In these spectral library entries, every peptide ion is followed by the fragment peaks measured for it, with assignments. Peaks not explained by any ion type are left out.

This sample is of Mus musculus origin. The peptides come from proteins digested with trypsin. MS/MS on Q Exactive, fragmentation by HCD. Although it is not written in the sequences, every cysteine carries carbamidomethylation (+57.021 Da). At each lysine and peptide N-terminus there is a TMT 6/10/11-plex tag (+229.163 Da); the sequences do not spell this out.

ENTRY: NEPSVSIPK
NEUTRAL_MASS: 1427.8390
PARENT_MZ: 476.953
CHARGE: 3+
* peak 102.055 3 imm E
* peak 169.097 4 int. SV-18
* peak 187.108 2 int. SV
* peak 230.170 43 whole tag
* peak 237.167 27 y2^2
* peak 344.212 11 b1
* peak 376.275 42 y1
* peak 445.260 9 a2
* peak 473.255 49 b2
* peak 473.328 100 y2
* peak 570.308 4 b3
* peak 629.344 7 a4
* peak 639.329 19 b4-18
* peak 657.339 30 b4
* peak 673.444 2 y4
* peak 728.413 8 a5
* peak 738.395 2 b5-18
* peak 756.407 10 b5
* peak 815.442 3 a6
* peak 825.429 25 b6-18
* peak 843.439 11 b6
Reliability: confident

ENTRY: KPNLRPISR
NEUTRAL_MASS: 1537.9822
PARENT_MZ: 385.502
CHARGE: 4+
* peak 112.087 36 imm R-17
* peak 158.092 20 y1-17
* peak 175.119 83 y1
* peak 230.170 100 whole tag
* peak 236.647 13 y4^2
* peak 245.124 11 y2-17
* peak 262.151 16 y2
* peak 294.217 50 b1^2
* peak 356.574 8 b5^3
* peak 371.240 8 y6^2
* peak 375.234 13 y3
* peak 399.765 77 b3^2
* peak 454.277 7 y4-18
* peak 455.259 6 y4-17
* peak 456.309 20 b4^2
* peak 468.273 10 y8-17^2
* peak 472.288 91 y4
* peak 476.785 32 y8^2
* peak 525.844 10 b5-17^2
* peak 611.361 8 y5-17
* peak 838.485 7 y7-17
* peak 935.539 10 y8-17
Reliability: confident